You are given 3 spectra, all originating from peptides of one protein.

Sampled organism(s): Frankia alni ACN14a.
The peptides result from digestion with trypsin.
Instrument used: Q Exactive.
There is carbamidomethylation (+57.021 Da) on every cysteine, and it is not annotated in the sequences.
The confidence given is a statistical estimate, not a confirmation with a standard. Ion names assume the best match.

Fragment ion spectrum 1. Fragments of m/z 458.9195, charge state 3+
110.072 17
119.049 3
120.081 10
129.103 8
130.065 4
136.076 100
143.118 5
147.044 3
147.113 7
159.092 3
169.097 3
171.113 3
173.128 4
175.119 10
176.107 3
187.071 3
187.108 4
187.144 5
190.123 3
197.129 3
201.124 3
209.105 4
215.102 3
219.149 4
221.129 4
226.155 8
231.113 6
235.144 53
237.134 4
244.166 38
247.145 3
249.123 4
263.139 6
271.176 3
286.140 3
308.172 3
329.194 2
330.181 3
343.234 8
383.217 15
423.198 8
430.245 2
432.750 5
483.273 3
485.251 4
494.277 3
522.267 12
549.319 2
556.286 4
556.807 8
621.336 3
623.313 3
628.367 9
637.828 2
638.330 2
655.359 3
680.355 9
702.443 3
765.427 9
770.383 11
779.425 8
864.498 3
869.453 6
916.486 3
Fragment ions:
110.072: immonium H
120.081: immonium F
129.103: y1-H2O
136.076: immonium Y
143.118: internal-AV-CO
147.113: y1
171.113: internal-AV
173.128: internal-TV-CO
197.129: internal-VP
201.124: internal-TV
209.105: internal-HA
219.149: internal-VF-CO
221.129: internal-FT-CO
226.155: y2-H2O
231.113: internal-FT-H2O
235.144: a2
237.134: internal-VH
244.166: y2
247.145: internal-VF
249.123: internal-FT
263.139: b2
308.172: internal-VHA
343.234: y3
383.217: y7++
423.198: internal-HAVD
432.750: y8++
483.273: y9++
485.251: internal-FTVH
556.807: y10++
628.367: y6
765.427: y7
864.498: y8
Peptide call: YVFTVHAVDVPK (99%)
Further peaks fit a co-eluting peptide: VDAATHVMQVFR/3 at m/z 458.57, with y1 175.119, b2 215.102, b3 286.140, y5 680.355, y6 779.425, y7 916.486

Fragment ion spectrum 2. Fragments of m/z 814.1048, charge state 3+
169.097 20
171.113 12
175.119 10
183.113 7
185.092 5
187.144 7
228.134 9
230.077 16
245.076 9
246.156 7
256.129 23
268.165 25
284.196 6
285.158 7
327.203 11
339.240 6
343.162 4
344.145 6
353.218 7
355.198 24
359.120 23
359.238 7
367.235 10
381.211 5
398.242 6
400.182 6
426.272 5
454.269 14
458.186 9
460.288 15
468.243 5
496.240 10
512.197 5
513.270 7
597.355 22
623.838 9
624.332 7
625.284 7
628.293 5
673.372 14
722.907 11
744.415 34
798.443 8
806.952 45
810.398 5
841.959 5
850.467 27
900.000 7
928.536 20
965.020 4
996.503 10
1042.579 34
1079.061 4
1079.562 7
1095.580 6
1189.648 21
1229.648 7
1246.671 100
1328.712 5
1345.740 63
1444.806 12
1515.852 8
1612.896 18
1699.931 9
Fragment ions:
169.097: internal-PA
171.113: b2
175.119: y1
185.092: internal-SP
228.134: internal-IN
230.077: internal-ND
245.076: internal-DE
246.156: y2
256.129: internal-SPA
268.165: internal-PAV
284.196: b3
285.158: internal-GIN
327.203: internal-AVVG
343.162: internal-IND
344.145: internal-DEV
355.198: internal-VSPA
359.120: internal-NDE
359.238: y3
367.235: internal-PAVV
381.211: b4-NH3
398.242: b4
400.182: internal-GIND
458.186: internal-NDEV
460.288: y4
496.240: b5-NH3
513.270: b5
623.838: y11++
625.284: b6-NH3
673.372: y12++
722.907: y13++
744.415: y6
798.443: y15-NH3++
806.952: y15++
810.398: b8-H2O
841.959: y16-NH3++
850.467: y16++
900.000: y17++
928.536: y8
996.503: b10
1042.579: y9
1079.061: y20++
1079.562: y20++ M+1
1189.648: y10
1229.648: y11-NH3
1246.671: y11
1328.712: y12-NH3
1345.740: y12
1444.806: y13
1515.852: y14
1612.896: y15
1699.931: y16
Peptide call: LGINDEVSPAVVGFNLAFHTLAR (99%)

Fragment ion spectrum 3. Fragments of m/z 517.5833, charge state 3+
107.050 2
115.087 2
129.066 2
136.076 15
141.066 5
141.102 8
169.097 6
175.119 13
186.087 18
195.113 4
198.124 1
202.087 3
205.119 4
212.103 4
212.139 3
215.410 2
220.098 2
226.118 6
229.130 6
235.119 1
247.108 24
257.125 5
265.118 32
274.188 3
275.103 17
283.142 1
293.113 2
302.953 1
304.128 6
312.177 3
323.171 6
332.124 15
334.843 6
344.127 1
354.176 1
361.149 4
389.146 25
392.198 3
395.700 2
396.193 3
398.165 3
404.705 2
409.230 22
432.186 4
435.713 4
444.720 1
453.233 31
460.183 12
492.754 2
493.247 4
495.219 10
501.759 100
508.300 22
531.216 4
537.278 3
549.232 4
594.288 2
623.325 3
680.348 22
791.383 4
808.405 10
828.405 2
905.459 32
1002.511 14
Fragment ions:
129.066: internal-GA
136.076: immonium Y
141.102: internal-AP-CO
169.097: internal-AP
175.119: y1
186.087: internal-QG
195.113: internal-PP
198.124: internal-PQ-CO
205.119: y3++
226.118: internal-PQ
235.119: internal-PH
257.125: internal-GGAA
265.118: a2
275.103: b2-H2O
283.142: internal-PQG
293.113: b2
312.177: y2
323.171: internal-PPQ
332.124: b3-H2O
389.146: b4-H2O
395.700: y7-H2O++
396.193: y7-NH3++
398.165: internal-PQGD
404.705: y7++
409.230: y3
444.720: y8-NH3++
453.233: y8++
460.183: b5-H2O
492.754: y9-H2O++
493.247: y9-NH3++
495.219: internal-PPQGD
501.759: y9++
508.300: y4
531.216: b6-H2O
537.278: y10++
549.232: b6
594.288: internal-PPQGDV
623.325: y5
680.348: y6
791.383: y7-NH3
808.405: y7
905.459: y8
1002.511: y9
Peptide call: EYGGAAPPQGDVPHR (99%)

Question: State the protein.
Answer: Raf kinase inhibitor homologous protein (FRAAL0033, Q0RUM3).

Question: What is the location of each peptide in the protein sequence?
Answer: EYGGAAPPQGDVPHR (99-113), YVFTVHAVDVPK (114-125), LGINDEVSPAVVGFNLAFHTLAR (126-148).

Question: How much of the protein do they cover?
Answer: 32%, that is 50 of 157 residues.